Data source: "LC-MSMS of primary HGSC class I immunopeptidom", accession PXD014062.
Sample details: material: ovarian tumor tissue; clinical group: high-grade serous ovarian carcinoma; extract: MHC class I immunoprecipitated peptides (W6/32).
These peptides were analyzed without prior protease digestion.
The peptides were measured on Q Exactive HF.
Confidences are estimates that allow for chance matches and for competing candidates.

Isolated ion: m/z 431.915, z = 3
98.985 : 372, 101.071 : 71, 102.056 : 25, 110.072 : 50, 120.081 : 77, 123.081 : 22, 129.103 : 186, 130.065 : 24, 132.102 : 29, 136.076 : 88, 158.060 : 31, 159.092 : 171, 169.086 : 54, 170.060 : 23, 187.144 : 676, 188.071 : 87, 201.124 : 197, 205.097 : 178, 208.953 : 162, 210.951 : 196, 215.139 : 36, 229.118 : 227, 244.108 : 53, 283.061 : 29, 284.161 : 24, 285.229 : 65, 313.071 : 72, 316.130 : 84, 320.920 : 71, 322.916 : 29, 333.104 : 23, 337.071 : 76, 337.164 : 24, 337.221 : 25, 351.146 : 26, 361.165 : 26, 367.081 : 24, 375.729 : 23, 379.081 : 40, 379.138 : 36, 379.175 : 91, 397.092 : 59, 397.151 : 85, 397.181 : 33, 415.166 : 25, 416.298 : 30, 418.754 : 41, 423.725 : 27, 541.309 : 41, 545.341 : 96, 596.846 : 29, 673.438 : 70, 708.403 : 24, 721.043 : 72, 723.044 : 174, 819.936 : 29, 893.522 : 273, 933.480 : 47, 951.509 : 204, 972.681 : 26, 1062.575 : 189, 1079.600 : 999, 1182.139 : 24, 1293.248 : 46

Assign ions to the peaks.
416.30 (y3 +LRK); 545.34 (y4 +E); 673.44 (y5 +K); 337.22 (y5++); 418.75 (y6++ +Y); 893.52 (y7 +G); 1079.60 (y8 +W); 596.85 (y9++ +I); 215.14 (b2 +TI); 129.10 (y1-H2O); 1062.58 (y8-NH3); 187.14 (a2); 244.11 (int(WG)); 102.06 (imm E); 136.08 (imm Y); 159.09 (imm W)

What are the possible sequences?
TIWGYKELRK (prob. 99%)